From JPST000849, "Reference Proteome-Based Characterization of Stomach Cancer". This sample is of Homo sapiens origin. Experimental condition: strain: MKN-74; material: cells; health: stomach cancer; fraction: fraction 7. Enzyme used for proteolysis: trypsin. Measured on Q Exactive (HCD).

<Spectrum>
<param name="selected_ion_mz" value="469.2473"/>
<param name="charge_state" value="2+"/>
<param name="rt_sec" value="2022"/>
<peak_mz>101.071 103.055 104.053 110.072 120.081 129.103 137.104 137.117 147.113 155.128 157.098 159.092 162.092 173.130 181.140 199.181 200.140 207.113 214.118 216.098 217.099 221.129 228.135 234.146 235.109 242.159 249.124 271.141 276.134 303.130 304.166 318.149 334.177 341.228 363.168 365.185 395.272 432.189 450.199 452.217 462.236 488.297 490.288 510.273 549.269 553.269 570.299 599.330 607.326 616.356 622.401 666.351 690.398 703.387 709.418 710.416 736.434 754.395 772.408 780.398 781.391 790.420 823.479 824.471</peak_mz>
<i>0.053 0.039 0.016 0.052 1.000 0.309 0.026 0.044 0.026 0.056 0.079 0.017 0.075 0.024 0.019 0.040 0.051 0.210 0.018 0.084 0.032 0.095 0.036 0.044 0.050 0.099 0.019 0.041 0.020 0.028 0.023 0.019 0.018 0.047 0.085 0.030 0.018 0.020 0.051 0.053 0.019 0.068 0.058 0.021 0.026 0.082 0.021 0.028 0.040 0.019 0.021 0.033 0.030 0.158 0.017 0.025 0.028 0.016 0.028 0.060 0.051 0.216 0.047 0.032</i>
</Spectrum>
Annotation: 155.128 y_1, 242.159 y_2, 341.228 y_3, 488.297 y_4, 616.356 y_5, 703.387 y_6, 790.420 y_7, 235.109 b_2, 450.199 b_4, 137.117 y_1-H2O, 599.330 y_5-NH3, 772.408 y_7-H2O, 217.099 b_2-H2O, 432.189 b_4-H2O, 207.113 a_2, 216.098 internal SQ, 276.134 internal QF, 303.130 internal SSQ, 334.177 internal FVS, 363.168 internal SQF, 462.236 internal SQFV, 101.071 imm Q, 120.081 imm F
Putative IDs:
- FSSQFVSK(+8.01) | almost certain
Mods: a heavy SILAC label on K8 | Elemental formula: C37[13C]6H64N8[15N]2O13 | Theoretical neutral mass: 936.4796 Da | Bond coverage: 7 of 7 | Species: Homo sapiens | Neutral mass: 936.480 Da